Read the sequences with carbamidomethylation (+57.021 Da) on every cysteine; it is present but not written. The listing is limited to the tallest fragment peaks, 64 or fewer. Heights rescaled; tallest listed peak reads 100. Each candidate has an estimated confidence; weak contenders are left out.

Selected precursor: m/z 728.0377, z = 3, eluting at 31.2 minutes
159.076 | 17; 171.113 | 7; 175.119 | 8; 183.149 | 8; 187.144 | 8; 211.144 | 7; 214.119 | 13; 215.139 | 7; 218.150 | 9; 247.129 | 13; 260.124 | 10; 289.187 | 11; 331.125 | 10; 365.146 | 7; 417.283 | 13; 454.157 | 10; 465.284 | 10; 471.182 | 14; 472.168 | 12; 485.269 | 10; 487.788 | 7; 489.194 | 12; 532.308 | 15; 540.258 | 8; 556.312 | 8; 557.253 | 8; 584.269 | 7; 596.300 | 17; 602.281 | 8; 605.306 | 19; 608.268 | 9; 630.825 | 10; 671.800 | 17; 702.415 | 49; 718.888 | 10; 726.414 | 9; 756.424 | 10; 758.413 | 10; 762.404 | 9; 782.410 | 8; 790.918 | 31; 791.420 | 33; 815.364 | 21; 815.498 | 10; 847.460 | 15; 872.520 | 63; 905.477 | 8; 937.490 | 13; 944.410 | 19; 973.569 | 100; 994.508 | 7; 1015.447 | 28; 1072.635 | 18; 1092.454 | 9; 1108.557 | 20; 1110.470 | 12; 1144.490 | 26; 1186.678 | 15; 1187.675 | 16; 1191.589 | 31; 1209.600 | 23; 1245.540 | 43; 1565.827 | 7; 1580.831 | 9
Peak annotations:
b2 159.076
internal IG 171.113
internal NV 214.119
y2 218.150
b3 260.124
y3 289.187
internal TND 331.125
internal SYN 365.146
y4 417.283
b5-H2O 471.182
b5-NH3 472.168
b5 489.194
y5 532.308
b6-H2O 584.269
b6 602.281
y7 702.415
y14^2 718.888
y15^2 762.404
y16-NH3^2 782.410
y16^2 790.918
y16^2 iso1 791.420
y8 815.498
y17^2 847.460
y9 872.520
y10 973.569
y11 1072.635
b11-H2O 1092.454
b11 1110.470
y12 1186.678
y12 iso1 1187.675
y16 1580.831
Interpretation: TGTNDIGSSYNVTGIGIDKAAK (99%)
Mods: none
Chemical formula: C92H152N26O35
Calculated monoisotopic mass: 2181.0913 Da
Matched intensity: 56%
Bonds covered: 16 of 21
Organism: Flavobacterium johnsoniae
Measured neutral mass: 2181.091 Da

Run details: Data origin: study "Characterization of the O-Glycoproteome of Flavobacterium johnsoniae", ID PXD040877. organism=Flavobacterium johnsoniae UW101. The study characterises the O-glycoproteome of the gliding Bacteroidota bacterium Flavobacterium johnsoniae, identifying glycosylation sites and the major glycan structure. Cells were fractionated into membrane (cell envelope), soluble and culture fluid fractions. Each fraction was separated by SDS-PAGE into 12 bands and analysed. Recorded for this sample: strain: UW101; extract: SDS-PAGE gel bands, trypsin digest. Digestion protease: trypsin. Which instrument? Orbitrap Fusion Lumos.